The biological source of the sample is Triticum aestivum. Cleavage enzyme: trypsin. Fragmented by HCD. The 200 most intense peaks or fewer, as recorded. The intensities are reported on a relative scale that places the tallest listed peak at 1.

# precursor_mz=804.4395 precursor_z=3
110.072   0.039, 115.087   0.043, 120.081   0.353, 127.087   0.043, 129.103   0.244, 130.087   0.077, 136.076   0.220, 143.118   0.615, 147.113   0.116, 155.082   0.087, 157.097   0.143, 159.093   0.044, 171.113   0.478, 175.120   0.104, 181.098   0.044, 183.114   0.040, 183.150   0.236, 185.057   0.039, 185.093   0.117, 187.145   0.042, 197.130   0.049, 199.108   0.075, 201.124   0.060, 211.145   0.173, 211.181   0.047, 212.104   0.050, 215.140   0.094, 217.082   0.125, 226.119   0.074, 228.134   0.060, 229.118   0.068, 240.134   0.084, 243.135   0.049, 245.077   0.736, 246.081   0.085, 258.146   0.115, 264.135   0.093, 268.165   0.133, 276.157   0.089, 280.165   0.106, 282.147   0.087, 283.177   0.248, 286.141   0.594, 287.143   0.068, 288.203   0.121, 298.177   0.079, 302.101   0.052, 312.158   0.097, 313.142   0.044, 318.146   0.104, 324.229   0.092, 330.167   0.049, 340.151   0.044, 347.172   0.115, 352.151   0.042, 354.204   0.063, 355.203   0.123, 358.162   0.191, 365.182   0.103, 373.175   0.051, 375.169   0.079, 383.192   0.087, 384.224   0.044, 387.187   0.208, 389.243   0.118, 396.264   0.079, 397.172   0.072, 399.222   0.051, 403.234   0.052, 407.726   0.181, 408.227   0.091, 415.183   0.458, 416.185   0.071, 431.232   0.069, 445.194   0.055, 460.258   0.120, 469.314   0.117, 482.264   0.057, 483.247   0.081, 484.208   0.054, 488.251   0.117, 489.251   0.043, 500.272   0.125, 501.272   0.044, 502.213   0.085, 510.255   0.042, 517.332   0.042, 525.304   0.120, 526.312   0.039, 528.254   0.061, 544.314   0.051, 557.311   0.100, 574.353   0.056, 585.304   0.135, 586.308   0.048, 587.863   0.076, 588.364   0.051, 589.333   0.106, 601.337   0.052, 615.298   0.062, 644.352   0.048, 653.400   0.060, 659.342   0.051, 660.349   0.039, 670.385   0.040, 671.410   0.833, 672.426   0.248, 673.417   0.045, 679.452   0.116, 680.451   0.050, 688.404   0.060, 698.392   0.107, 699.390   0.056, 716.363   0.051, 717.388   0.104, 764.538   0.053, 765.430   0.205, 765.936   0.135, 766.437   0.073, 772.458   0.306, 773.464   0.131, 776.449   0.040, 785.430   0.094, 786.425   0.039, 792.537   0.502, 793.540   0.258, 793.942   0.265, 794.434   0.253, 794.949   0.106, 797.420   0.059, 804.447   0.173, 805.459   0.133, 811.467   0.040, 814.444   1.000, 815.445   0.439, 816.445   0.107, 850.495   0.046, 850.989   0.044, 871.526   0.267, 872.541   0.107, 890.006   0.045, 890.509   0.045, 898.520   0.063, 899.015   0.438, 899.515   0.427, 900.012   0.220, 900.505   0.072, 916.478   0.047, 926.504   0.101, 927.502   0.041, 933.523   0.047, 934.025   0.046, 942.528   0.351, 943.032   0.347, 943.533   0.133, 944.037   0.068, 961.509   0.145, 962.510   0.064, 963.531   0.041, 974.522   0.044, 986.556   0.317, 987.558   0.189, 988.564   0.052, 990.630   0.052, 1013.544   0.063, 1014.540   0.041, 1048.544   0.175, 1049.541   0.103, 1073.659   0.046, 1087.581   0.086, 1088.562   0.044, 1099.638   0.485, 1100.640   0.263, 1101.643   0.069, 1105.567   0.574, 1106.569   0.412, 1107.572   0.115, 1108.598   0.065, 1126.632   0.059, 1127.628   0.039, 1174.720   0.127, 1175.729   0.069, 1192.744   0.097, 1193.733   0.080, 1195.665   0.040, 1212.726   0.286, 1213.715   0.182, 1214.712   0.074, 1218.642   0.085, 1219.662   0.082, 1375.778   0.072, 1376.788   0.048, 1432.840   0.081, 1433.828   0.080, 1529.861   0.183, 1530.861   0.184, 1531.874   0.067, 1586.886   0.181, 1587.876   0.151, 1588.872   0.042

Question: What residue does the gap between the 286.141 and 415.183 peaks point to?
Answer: Gap: 129.042 | Match: glutamate (E) | Residue mass: 129.043

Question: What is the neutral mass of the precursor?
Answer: First m/z − 1.00728, then × 3: 2410.297 Da.

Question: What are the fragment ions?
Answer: y1 = 147.113, y2 = 276.157, y3 = 389.243, y4 = 517.332, y5 = 574.353, y6 = 671.410, y7 = 772.458, y8 = 871.526, y9 = 986.556, y10 = 1099.638, y11 = 1212.726, y12 = 1375.778, y12²⁺ = 688.404, y14 = 1529.861, y14²⁺ = 765.430, y15 = 1586.886, y15²⁺ = 793.942, y16²⁺ = 850.495, y17²⁺ = 899.015, y18²⁺ = 942.528, b2 = 171.113, b3 = 286.141, b4 = 415.183, b6 = 615.298, y1-H2O = 129.103, y1-NH3 = 130.087, y6-H2O = 653.400, y15-NH3²⁺ = 785.430, y17-H2O²⁺ = 890.006, y18-H2O²⁺ = 933.523, b4-H2O = 397.172, b5-H2O = 510.255, b10-H2O = 961.509, a2 = 143.118, a3 = 258.146, a4 = 387.187, p³⁺ = 804.447, internal-GP-CO = 127.087, internal-GP = 155.082, internal-SP-CO = 157.097, internal-TP-H2O = 181.098, internal-IS-H2O = 183.114, internal-PL-CO = 183.150, internal-SP = 185.093, internal-TP = 199.108, internal-IS = 201.124, internal-PL = 211.145, internal-GPG = 212.104, internal-EI-CO = 215.140, internal-DE-CO = 217.082, internal-LD = 229.118, internal-EI = 243.135, internal-DE = 245.077, internal-PLG = 268.165, internal-ISP-H2O = 280.165, internal-PGK = 283.177, internal-ISP = 298.177, internal-EIS-H2O = 312.158, internal-PGY = 318.146, internal-EIS = 330.167, internal-LDE-H2O = 340.151, internal-LDE = 358.162, internal-GPGY = 375.169, internal-TPGK = 384.224, internal-PGKI = 396.264, internal-PGYI = 431.232, internal-DEIS = 445.194, internal-PGKIE = 525.304, internal-PGYIL = 544.314, internal-PLGPGY = 585.304, internal-PGYILD = 659.342, imm(Y) = 136.076, internal-DE isotope = 246.081, b3 isotope = 287.143, b4 isotope = 416.185, internal-PGKIE isotope = 526.312, internal-PLGPGY isotope = 586.308, internal-PGYILD isotope = 660.349, y14²⁺ isotope = 765.936, y14²⁺ 2nd isotope = 766.437, y7 isotope = 773.464, y16²⁺ isotope = 850.989, y17-H2O²⁺ isotope = 890.509, y17²⁺ isotope = 899.515, y17²⁺ 2nd isotope = 900.012, y18-H2O²⁺ isotope = 934.025, y18²⁺ isotope = 943.032, y18²⁺ 2nd isotope = 943.533, y18²⁺ 3rd isotope = 944.037, b10-H2O isotope = 962.510, y9 isotope = 987.558, y9 2nd isotope = 988.564, y10 isotope = 1100.640, y10 2nd isotope = 1101.643, y12 isotope = 1376.788, y14 isotope = 1530.861, y14 2nd isotope = 1531.874, y15 isotope = 1587.876, y15 2nd isotope = 1588.872

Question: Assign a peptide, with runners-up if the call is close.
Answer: GLDEISPLGPGYILDVTPGKIEK - confident, 99%